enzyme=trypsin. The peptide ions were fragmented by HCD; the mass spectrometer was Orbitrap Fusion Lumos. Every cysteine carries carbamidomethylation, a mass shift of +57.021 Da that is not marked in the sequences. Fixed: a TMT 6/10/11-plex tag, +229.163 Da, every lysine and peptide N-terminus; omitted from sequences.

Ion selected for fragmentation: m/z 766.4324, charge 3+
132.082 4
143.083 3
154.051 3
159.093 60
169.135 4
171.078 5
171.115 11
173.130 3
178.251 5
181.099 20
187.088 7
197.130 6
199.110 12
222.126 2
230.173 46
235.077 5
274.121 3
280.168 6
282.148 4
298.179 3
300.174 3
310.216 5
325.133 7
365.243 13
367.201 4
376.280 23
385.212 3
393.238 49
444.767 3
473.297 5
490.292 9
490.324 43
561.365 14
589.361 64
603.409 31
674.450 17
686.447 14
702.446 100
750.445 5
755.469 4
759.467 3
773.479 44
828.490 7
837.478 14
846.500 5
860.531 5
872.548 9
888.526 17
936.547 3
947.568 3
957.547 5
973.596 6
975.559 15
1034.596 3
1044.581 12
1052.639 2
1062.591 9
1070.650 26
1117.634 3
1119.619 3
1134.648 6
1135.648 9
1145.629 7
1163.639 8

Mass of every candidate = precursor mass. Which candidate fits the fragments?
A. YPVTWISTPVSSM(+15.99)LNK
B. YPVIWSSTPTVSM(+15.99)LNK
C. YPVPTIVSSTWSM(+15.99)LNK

B: YPVIWSSTPTVSM(+15.99)LNK.

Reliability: 99%
Assignments: 159.09 [Imm-W] | 169.14 [int PV-28] | 171.12 [int TP-28] | 181.10 [int TP-18] | 197.13 [int PV] | 199.11 [int TP] | 230.17 [cleaved tag] | 235.08 [int SM(+15.99)] | 274.12 [int WS] | 280.17 [int PTV-18] | 298.18 [int PTV] | 300.17 [int IW] | 310.22 [int PVI] | 365.24 [a1] | 376.28 [y1] | 385.21 [int PTVS] | 393.24 [b1] | 473.30 [y2-17] | 490.29 [b2] | 490.32 [y2] | 561.37 [a3] | 589.36 [b3] | 603.41 [y3] | 674.45 [a4] | 686.45 [y4-64] | 702.45 [b4] | 750.45 [y4] | 773.48 [y5-64] | 837.48 [y5] | 860.53 [a5] | 872.55 [y6-64] | 888.53 [b5] | 936.55 [y6] | 947.57 [a6] | 957.55 [b6-18] | 973.60 [y7-64] | 975.56 [b6] | 1034.60 [a7] | 1044.58 [b7-18] | 1062.59 [b7] | 1070.65 [y8-64] | 1134.65 [y8] | 1135.65 [a8] | 1145.63 [b8-18] | 1163.64 [b8]